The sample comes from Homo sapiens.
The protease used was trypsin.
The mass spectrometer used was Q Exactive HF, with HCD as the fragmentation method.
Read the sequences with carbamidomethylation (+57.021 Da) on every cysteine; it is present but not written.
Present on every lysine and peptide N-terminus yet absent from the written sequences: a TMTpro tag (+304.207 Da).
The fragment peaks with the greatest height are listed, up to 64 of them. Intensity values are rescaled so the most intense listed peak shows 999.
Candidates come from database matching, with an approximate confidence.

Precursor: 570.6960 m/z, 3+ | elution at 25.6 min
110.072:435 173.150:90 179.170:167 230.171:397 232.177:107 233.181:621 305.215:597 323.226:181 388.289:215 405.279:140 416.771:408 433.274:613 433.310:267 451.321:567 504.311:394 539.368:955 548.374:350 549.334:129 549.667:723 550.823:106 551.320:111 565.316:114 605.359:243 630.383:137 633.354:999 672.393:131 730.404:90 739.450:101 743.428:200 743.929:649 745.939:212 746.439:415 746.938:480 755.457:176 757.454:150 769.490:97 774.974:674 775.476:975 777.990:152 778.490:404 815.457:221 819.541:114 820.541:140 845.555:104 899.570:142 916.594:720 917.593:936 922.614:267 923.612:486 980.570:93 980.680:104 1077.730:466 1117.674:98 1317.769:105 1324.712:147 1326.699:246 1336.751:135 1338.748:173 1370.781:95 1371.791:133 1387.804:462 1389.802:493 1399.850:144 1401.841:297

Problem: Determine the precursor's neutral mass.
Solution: Evaluating 3 × (m/z − 1.00728) gives 1709.066 Da.

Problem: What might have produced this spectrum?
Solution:
1. QAEPPKK (0.98)

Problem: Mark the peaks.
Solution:
- whole tag, 305.22
- a(1), 405.28
- b(1), 433.27
- y(1)-H2O, 433.31
- y(1), 451.32
- b(2), 504.31
- y(4)(2+), 539.37
- a(3), 605.36
- b(6)(2+), 630.38
- b(3), 633.35
- b(4), 730.40
- y(3), 980.68
- y(4), 1077.73

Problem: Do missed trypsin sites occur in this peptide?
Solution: Total missed: 1 (after K6).

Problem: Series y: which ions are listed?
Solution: y1, y3 and y4.

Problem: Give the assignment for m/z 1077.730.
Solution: Ion: y(4). m/z: 1077.730. Corresponds to the last 4 residues (PPKK), charge 1+.